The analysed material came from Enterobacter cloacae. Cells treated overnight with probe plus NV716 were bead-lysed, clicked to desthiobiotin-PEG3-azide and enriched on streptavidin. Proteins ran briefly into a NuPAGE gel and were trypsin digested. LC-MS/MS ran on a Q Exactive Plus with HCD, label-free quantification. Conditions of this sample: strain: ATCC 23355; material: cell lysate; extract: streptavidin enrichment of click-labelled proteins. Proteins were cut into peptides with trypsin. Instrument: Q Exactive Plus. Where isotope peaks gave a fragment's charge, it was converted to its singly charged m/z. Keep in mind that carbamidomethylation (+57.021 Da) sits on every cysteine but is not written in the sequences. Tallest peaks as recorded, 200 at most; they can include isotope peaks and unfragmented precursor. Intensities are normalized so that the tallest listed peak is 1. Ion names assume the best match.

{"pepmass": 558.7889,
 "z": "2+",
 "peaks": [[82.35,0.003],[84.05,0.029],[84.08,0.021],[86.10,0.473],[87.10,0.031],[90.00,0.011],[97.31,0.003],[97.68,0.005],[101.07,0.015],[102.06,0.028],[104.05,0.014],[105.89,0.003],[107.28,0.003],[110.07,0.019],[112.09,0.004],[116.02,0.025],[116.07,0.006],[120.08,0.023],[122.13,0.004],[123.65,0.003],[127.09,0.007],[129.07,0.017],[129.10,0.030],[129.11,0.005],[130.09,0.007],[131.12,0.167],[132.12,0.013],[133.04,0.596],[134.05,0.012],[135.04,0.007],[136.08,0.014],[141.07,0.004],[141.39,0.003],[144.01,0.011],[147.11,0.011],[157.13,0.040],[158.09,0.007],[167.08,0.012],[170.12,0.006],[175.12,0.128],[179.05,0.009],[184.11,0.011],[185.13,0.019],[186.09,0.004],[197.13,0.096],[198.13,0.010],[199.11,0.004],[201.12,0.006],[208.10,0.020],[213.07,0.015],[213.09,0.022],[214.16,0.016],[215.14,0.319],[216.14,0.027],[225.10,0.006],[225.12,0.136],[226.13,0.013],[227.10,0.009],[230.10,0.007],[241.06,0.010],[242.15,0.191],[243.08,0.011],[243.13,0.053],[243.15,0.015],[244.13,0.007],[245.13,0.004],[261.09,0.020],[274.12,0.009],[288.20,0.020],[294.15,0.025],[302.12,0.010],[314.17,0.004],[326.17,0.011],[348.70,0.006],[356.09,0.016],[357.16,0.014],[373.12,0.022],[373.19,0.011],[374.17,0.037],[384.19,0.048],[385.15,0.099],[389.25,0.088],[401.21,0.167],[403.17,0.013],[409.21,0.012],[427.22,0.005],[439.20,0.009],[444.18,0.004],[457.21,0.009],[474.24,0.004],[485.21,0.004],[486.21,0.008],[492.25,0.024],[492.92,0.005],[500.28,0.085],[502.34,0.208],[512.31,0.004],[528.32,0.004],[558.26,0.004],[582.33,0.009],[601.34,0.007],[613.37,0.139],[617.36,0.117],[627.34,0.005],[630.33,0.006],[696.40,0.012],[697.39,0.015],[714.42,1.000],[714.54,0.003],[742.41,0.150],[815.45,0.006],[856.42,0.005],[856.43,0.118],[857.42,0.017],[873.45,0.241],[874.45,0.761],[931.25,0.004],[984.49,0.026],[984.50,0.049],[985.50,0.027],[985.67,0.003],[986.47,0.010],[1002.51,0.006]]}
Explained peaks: 175.12 -> y1, 288.20 -> y2, 389.25 -> y3, 502.34 -> y4, 617.36 -> y5, 714.42 -> y6, 874.45 -> y7, 243.13 -> b2, 403.17 -> b3, 158.09 -> y1-NH3, 696.40 -> y6-H2O, 697.39 -> y6-NH3, 348.70 -> y6-H2O++, 856.43 -> y7-H2O, 857.42 -> y7-NH3, 225.12 -> b2-H2O, 385.15 -> b3-H2O, 102.06 -> a1, 215.14 -> a2, 213.09 -> int(PD), 326.17 -> int(PDL), 373.12 -> int(CPD), 427.22 -> int(PDLT), 486.21 -> int(ICPD), 84.05 -> imm. E-H2O, 86.10 -> imm. L/I, 112.09 -> imm. R-NH3, 129.11 -> imm. R, 133.04 -> imm. C(cam), 87.10 -> imm. L/I M+1, 134.05 -> imm. C(cam) M+1, 216.14 -> a2 M+1, 226.13 -> b2-H2O M+1
Suggested sequence: EICPDLTLR
Confidence: very high
Modified residues: only the fixed ones
Monoisotopic mass: 1115.5645 Da
Share of listed intensity explained: 67%
Cleavages seen: 7 of 8
Source protein: Ribosomal protein uS12 methylthiotransferase RimO (rimO, A0AAW6S2L1)
Protein positions: 293-301
Taxon: Enterobacter cloacae
Neutral mass: 1115.563 Da
Residues whose order the peaks leave open: E1-I2